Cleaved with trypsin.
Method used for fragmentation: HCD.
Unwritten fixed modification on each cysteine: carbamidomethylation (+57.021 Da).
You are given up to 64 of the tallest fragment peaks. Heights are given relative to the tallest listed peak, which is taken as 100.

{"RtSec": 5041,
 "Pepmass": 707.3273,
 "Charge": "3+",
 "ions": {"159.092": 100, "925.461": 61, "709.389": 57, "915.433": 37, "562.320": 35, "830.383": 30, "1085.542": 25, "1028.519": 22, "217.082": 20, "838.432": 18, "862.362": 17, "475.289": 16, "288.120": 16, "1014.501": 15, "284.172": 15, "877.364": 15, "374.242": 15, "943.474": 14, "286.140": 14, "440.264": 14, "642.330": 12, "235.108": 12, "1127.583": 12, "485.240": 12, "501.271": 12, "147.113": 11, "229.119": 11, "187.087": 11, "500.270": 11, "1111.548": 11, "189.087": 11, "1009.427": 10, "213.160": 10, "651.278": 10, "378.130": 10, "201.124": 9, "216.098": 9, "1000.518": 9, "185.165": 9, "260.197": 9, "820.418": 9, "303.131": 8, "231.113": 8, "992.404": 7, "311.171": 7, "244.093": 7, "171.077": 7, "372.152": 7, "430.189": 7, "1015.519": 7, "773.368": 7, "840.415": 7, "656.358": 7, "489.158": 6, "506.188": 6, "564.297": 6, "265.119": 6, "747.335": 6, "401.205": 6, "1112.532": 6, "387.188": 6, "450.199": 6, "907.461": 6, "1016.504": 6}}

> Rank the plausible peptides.
LDGAQFDDFWSEFSTNIK, confident, 99%

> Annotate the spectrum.
y1 147.113, imm(W) 159.092, int(ST-H2O) 171.077, int(ST) 189.087, a2 201.124, int(TN) 216.098, int(SE) 217.082, b2 229.119, int(FS) 235.108, int(DGA) 244.093, y2 260.197, b3 286.140, int(STN) 303.131, int(DGAQ) 372.152, y3 374.242, int(FDD) 378.130, int(FSTN) 450.199, y4 475.289, b5 485.240, int(QFDD) 506.188, y5 562.320, y6 709.389, b7 747.335, y7-H2O 820.418, y7 838.432, b8 862.362, y8-H2O 907.461, y8 925.461, b9-NH3 992.404, b9 1009.427, y9 1111.548

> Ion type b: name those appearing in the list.
b2, b3, b5, b7, b8 and b9.

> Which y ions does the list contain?
y1, y2, y3, y4, y5, y6, y7, y8 and y9.

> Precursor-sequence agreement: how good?
Calc. m/z 707.3251, error +3.1 ppm.

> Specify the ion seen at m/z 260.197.
The signal at m/z 260.197 is annotated y2: the last 2 residues (IK), charge 1+.